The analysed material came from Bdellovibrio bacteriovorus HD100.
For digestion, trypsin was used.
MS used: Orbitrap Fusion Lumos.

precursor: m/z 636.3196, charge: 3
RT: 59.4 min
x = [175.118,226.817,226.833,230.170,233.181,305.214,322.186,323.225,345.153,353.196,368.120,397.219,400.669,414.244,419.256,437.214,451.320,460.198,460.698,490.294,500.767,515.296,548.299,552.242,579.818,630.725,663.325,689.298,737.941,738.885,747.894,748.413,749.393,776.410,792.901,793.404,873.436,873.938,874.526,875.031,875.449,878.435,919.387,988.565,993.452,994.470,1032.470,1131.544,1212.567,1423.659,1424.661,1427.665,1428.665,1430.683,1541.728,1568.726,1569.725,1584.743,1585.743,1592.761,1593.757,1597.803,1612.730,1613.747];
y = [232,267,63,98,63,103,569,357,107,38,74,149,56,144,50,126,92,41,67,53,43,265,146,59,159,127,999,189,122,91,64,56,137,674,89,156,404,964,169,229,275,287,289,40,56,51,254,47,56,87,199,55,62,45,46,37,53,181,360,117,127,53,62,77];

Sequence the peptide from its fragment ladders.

The uncharged mass of the precursor at m/z 636.3196 (3+) is 1905.937 Da.

y series read C-terminus first; origin at water plus a proton (19.018):
y1 175.118: +156.100 = R
y2 322.186: +147.068 = F
y3 437.214: +115.028 = D
y4 552.242: +115.028 = D
y5 689.298: +137.056 = H
y7 919.387: +230.089 = a gap that may be E + T, or M + V (this step gives no order)
y8 1032.470: +113.083 = L/I
y9 1131.544: +99.074 = V
Beyond the last y ion, up to the whole peptide (MH+): 775.40 = a stretch of undetermined residues

b series from the N-terminal end, starting value H+ (1.007):
b? 419.256: +418.249 = tentatively N, or G + G, after taking off the terminal +304.21
b? 548.299: +129.043 = E
b? 663.325: +115.026 = D
b? 776.410: +113.085 = L/I
b? 988.565: +212.155 = a gap that may be L/I + V (this step gives no order)

These steps get as far as <418.249>EDLVL<230.089>HDDFR, leaving the gaps open. L is written for L/I.

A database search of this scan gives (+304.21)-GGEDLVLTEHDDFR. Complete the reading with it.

418.249: (+304.21)-GG, 418.250 by calculation
230.089: TE, 230.090 by calculation
The whole peptide comes to 1905.939 Da, against 1905.937 measured.

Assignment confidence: near certain, 99%
Assignments:
m/z 175.118: y1
m/z 305.214: intact tag
m/z 322.186: y2
m/z 345.153: y5^2+
m/z 368.120: internal-HDD
m/z 400.669: y6-H2O^2+
m/z 419.256: b2
m/z 437.214: y3
m/z 460.198: y7^2+
m/z 548.299: b3
m/z 552.242: y4
m/z 663.325: b4
m/z 689.298: y5
m/z 748.413: a5
m/z 776.410: b5
m/z 919.387: y7
m/z 988.565: b7
m/z 1032.470: y8
m/z 1131.544: y9